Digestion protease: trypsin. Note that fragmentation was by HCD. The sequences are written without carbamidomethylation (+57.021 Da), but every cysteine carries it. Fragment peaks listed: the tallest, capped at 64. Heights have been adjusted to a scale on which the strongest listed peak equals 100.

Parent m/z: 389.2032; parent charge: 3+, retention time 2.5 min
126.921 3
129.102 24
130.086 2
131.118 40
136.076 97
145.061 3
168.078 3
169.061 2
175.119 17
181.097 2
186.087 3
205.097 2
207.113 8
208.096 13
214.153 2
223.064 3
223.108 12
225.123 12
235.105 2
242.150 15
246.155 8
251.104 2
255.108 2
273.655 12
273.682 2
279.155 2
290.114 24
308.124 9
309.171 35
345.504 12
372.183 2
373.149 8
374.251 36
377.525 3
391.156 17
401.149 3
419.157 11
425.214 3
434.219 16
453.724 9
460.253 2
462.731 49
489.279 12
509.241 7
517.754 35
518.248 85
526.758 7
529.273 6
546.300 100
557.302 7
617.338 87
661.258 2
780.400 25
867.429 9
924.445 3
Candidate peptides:
1) LQGSYAGDKAR (near certain, 99%)
Mods: none
Calculated monoisotopic mass: 1164.5887 Da
Error: -0.8 ppm
Explained intensity: 81%
Backbone bonds with an ion: 10 of 10
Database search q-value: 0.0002
Order taken from the database: none
Ion assignments: 136.076 [Y immonium]; 145.061 [internal-GS]; 175.119 [y1]; 186.087 [internal-QG]; 207.113 [internal-YA-CO]; 214.153 [a2]; 223.108 [internal-SY-CO]; 225.123 [b2-NH3]; 235.105 [internal-YA]; 242.150 [b2]; 246.155 [y2]; 251.104 [internal-SY]; 273.655 [y5++]; 290.114 [internal-GSY-H2O]; 308.124 [internal-GSY]; 309.171 [y6++]; 374.251 [y3]; 425.214 [y8-H2O++]; 434.219 [y8++]; 453.724 [y9-H2O++]; 462.731 [y9++]; 489.279 [y4]; 517.754 [y10-H2O++]; 518.248 [y10-NH3++]; 526.758 [y10++]; 529.273 [y5-NH3]; 546.300 [y5]; 617.338 [y6]; 780.400 [y7]; 867.429 [y8]; 924.445 [y9]